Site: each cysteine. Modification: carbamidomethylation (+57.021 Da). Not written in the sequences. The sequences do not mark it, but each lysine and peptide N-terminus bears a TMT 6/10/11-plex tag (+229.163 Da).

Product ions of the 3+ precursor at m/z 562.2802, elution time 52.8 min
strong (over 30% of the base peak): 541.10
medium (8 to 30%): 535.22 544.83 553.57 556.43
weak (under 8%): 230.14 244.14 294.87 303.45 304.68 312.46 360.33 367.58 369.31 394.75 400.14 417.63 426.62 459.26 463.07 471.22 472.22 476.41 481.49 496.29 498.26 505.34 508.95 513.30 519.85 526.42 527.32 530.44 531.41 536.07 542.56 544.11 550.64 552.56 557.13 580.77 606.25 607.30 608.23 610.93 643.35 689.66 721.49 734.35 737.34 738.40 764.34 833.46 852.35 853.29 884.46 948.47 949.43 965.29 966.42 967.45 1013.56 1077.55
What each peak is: 471.22 is y4, 304.68 is y5²⁺ +H, 369.31 is y6²⁺ +E, 852.35 is y7 +D, 476.41 is y8²⁺ +V, 734.35 is b4, 948.47 is b6 +VD, 643.35 is b9²⁺ +EHA, 721.49 is b10²⁺ +R, 530.44 is b7-H2O²⁺, 556.43 is precursor-H2O³⁺, 472.22 is y4+i, 853.29 is y7+i
Plausible peptides:
1. QTM(ox)QVDEHARPQ: 99%
Molecular formula: C66[13C]4H114N21[15N]O24S | Calculated monoisotopic mass: 1683.8202 Da | Explained intensity: 21% | Bonds covered: 7 of 11 | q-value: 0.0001 | Protein: 3-ketoacyl-CoA thiolase, mitochondrial (Acaa2, P13437) | Taxon: Rattus norvegicus | Observed mass: 1683.819 Da | Order not shown by the fragments: Q1-Q4, P11-Q12

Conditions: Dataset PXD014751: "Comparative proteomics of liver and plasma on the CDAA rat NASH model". The sample analysed here came from Rattus norvegicus. Rats were fed a choline-deficient L-amino acid-defined (CDAA) diet with cholesterol to induce NASH or a choline-supplemented (CSAA) control diet, and liver and plasma were profiled by TMT proteomics at 12 weeks to find fibrosis-predictive plasma biomarkers. Healthy and diseased animals were distributed equally across TMT plexes, and the results were integrated with liver RNA-Seq and histology. Sample conditions: strain: Han Wistar (RjHan:WI); time: 12 weeks on diet; diet: CDAA and CSAA animals mixed in one TMT plex. Digestion enzyme: trypsin. The instrument in this experiment was Orbitrap Fusion Lumos; ions were fragmented by CID. Fragment m/z values are accurate only to about 0.5.